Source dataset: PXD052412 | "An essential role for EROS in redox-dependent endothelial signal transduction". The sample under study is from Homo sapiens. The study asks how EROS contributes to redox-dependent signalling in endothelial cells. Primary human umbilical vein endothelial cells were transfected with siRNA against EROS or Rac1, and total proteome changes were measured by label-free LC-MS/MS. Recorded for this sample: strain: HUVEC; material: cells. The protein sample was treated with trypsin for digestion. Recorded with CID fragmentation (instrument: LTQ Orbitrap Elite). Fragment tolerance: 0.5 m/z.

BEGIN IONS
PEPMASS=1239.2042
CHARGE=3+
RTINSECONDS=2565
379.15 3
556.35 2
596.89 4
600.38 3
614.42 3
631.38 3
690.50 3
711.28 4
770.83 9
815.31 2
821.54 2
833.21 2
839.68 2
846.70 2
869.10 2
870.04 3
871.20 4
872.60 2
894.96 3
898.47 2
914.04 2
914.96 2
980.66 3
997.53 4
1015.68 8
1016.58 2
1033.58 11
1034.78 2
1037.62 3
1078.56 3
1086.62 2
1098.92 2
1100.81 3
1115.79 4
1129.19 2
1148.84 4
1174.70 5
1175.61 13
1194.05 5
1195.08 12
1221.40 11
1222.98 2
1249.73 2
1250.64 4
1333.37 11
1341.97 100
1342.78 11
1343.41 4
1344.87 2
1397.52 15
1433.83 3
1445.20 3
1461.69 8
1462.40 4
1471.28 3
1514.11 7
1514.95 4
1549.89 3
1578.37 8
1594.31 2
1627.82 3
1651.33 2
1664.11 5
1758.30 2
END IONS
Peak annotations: 690.50 y_6 | 1249.73 y_12 | 770.83 y_15²⁺ +PGH | 1627.82 y_16 +S | 914.04 y_18²⁺ +AQ | 1086.62 y_21²⁺ +SQ[Deamidated]E | 1341.97 y_26²⁺ | 1549.89 y_30²⁺ | 1578.37 y_31²⁺ +G | 1758.30 y_35²⁺ | 1664.11 b_34²⁺ | 1333.37 y_26-H2O²⁺ | 1397.52 y_27-H2O²⁺ | 1461.69 y_28-H2O²⁺ | 1033.58 b_11 or y_30³⁺
Top candidate: EASDGTGASQEPPTTDSQ[Deamidated]EAQSPGHSSAGQEGEDTLR, 0.40; EASDGTGASQEPPTTDSQEAQ[Deamidated]SPGHSSAGQEGEDTLR, 0.20; EASDGTGASQEPPTTDSQEAQSPGHSSAGQEGEDTLR selected as M+1, 0.15
Measured neutral mass: 3714.591 Da